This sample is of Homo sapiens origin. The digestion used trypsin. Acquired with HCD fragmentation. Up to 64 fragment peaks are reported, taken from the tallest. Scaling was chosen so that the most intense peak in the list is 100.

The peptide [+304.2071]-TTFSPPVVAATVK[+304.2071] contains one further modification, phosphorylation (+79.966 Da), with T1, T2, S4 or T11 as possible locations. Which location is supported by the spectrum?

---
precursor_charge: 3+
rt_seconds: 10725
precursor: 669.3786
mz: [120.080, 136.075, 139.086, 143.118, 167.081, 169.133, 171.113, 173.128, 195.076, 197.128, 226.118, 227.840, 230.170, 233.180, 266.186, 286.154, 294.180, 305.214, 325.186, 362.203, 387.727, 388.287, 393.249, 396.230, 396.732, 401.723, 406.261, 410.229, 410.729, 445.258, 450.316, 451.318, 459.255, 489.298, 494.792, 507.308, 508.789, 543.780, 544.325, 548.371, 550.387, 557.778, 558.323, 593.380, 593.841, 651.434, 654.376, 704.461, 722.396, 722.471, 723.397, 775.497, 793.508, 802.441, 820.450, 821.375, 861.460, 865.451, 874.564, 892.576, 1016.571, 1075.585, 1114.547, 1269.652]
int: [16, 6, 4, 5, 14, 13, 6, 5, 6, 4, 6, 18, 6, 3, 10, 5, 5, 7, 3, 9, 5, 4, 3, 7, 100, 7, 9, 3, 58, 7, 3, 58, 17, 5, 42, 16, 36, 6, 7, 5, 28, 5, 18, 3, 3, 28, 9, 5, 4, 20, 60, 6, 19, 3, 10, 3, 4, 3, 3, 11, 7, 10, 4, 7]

With the modification at S4, the peptide reads [+304.2071]-TTFS[+79.9663]PPVVAATVK[+304.2071]. The ion evidence from b2 at 507.308 and b3 at 654.376 matches a modified S4 and not a modification on T2. Take b1 at 406.261, b2 at 507.308 and b3 at 654.376: this evidence fits S4 and not T1. Ion evidence (y3 at 651.434, y4 at 722.471 and y5 at 793.508) fits S4, not T11.

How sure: 99%
Annotation: 120.080: imm. F | 294.180: internal-PPV | 305.214: whole tag | 393.249: internal-PPVV | 406.261: b1 | 451.318: y1 | 489.298: b2-H2O | 507.308: b2 | 550.387: y2 | 593.380: y9++ | 651.434: y3 | 654.376: b3 | 704.461: y4-H2O | 722.471: y4 | 723.397: b4-H3PO4 | 775.497: y5-H2O | 793.508: y5 | 820.450: b5-H3PO4 | 821.375: b4 | 874.564: y6-H2O | 892.576: y6 | 1016.571: b7-H3PO4 | 1114.547: b7